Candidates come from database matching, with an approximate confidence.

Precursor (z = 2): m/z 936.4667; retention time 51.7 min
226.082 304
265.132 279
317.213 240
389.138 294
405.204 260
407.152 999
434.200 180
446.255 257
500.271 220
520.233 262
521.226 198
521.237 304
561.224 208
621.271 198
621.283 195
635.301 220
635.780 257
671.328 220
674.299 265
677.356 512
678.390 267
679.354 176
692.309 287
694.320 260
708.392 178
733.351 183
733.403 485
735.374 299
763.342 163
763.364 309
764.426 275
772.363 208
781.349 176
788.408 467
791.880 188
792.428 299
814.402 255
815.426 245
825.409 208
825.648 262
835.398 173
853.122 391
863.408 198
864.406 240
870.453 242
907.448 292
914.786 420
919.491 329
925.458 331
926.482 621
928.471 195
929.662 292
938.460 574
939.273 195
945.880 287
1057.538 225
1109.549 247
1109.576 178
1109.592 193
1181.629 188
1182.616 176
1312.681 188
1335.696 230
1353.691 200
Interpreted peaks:
m/z 407.152: b3
m/z 733.403: y14++
m/z 788.408: y7
m/z 925.458: y8
m/z 763.364: b7
m/z 226.082: b2-H2O
m/z 389.138: b3-H2O
m/z 907.448: y8-H2O
m/z 692.309: b6
m/z 674.299: b6-H2O
m/z 520.233: b4
m/z 446.255: y4
m/z 870.453: y16-NH3++
m/z 317.213: y3
m/z 1335.696: y13-NH3
m/z 863.408: b16++
m/z 621.283: b5
m/z 1109.592: y10
Best candidate: DQYLTAAAIHNLDEAVK, probability 70%; else DQYLTAAALHNLDEAVK, probability 30%

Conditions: The sample: organism: Macaca fascicularis; material: sperm. The proteins were cleaved with trypsin. For these measurements the instrument was timsTOF Pro.